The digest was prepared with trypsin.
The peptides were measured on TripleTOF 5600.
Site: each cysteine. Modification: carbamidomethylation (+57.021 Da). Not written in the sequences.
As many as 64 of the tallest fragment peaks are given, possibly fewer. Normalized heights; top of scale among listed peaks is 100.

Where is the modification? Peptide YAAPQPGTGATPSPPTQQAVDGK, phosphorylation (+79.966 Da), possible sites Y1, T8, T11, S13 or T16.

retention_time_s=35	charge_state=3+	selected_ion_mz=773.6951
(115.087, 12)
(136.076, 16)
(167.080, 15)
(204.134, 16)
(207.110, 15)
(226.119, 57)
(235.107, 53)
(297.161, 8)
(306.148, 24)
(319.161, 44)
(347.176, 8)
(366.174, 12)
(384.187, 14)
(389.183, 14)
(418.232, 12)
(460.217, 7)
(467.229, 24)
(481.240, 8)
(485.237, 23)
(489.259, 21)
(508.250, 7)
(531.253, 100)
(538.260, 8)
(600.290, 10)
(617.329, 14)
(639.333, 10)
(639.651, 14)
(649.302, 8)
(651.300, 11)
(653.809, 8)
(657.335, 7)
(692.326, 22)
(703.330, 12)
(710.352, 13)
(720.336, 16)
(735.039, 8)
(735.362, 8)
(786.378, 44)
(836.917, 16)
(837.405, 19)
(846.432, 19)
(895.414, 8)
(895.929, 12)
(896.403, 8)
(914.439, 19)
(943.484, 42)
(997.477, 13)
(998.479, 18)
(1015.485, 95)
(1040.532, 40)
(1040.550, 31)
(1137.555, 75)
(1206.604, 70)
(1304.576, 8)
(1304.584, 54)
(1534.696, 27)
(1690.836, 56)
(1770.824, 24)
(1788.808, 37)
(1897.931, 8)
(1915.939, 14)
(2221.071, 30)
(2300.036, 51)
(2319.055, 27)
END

The site is S13: YAAPQPGTGATPS[Phospho]PPTQQAVDGK. The ion evidence from b11 at 1015.485 and y12 at 1304.584 matches a modified S13 and not a modification on T11. When tested against y8 at 846.432, y9 at 943.484 and y10 at 1040.532, the placement at S13 holds and the placement at T16 does not. Evidence: b8 at 786.378, b11 at 1015.485 and y12 at 1304.584. Fits S13. Does not fit T8.

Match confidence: confident
Ions assigned: b5 (531.25); b11 (1015.49); y12-H3PO4 (1206.60); int(PQ) (226.12); y18-H3PO4 (1690.84); y12 (1304.58); b2 (235.11); b8 (786.38); y3 (319.16); y9 (943.48); y10 (1040.53); y18 (1788.81); precursor (2319.06); b3 (306.15); y18-H2O (1770.82); int(PGTGAT) (485.24); y5 (489.26); b10 (914.44); y8 (846.43); y20-H2O++ (998.48); y2 (204.13); Imm-Y (136.08); a2 (207.11); y20-H3PO4 (1915.94); int(QPGT) (384.19); y6 (617.33); b11-H2O (997.48); y13++ (703.33); y4 (418.23); y6-NH3 (600.29); int(PQPGT) (481.24); int(PQPGTG) (538.26)